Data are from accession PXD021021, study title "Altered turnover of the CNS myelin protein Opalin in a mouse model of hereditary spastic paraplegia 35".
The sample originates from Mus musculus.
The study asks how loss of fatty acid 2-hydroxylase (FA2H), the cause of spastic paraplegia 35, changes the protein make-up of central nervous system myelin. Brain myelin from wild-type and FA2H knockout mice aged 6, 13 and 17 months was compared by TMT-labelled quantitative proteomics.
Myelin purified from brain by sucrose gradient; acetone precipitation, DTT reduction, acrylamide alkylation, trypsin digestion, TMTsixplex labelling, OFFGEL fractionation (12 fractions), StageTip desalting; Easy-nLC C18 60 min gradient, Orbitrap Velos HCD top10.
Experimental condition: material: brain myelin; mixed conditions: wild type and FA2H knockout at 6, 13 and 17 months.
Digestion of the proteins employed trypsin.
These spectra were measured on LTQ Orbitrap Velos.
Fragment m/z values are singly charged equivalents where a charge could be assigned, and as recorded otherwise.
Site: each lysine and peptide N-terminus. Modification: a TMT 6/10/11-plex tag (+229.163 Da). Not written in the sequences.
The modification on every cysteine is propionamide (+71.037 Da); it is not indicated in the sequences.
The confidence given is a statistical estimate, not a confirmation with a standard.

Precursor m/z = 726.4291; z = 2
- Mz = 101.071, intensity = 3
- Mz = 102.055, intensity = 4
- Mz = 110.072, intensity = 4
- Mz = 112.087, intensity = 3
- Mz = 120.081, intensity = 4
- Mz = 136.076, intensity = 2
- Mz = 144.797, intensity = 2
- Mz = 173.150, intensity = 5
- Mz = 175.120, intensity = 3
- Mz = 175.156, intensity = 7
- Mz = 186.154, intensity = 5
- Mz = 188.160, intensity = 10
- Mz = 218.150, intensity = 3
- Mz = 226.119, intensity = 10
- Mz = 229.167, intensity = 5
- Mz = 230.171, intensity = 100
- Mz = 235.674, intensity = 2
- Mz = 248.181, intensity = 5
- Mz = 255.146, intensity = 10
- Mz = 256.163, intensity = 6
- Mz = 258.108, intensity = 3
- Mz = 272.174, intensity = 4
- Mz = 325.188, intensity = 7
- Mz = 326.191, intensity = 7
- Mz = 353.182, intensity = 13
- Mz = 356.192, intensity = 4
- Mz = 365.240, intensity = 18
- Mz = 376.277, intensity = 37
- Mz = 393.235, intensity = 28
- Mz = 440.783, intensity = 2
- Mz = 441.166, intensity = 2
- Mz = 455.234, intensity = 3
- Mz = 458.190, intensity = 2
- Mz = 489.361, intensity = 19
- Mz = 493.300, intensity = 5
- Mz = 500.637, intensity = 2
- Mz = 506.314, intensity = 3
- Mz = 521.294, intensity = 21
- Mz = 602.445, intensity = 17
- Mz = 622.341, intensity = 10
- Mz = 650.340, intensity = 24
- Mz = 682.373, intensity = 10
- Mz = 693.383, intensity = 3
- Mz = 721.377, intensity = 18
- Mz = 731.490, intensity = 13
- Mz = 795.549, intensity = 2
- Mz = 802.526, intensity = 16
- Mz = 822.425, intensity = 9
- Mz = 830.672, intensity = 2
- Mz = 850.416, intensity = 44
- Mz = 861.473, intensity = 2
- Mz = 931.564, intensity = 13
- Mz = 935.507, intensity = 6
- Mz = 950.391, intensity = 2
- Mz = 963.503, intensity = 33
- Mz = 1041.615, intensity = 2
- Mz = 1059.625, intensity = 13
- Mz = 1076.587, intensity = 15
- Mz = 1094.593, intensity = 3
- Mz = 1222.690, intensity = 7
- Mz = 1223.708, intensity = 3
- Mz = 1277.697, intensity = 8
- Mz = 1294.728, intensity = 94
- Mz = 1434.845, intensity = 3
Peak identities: y1 +K 376.277, y2 +L 489.361, y3 +L 602.445, y4 +E 731.490, y5 +A 802.526, y6 +E 931.564, y7 +Q 1059.625, b1 +Y 393.235, b2 +Q 521.294, b3 +E 650.340, b4 +A 721.377, b5 +E 850.416, b6 +L 963.503, b7 +L 1076.587, y7-18 1041.615, a1 365.240, a2 493.300, a3 622.341, a4 693.383, a5 822.425, a6 935.507, int(QE) 258.108, int(QEAE) 458.190, Q immonium 101.071, E immonium 102.055, Y immonium 136.076, whole tag 230.171
Peptide: YQEAELLK [99%]
Modifications: only the fixed ones; Elemental formula: C61[13C]8H112N12[15N]2O19; Calculated monoisotopic mass: 1450.8437 Da; Matched intensity: 65%; Bond coverage: 7 of 7; Precursor neutral mass: 1450.844 Da; Order taken from the database: none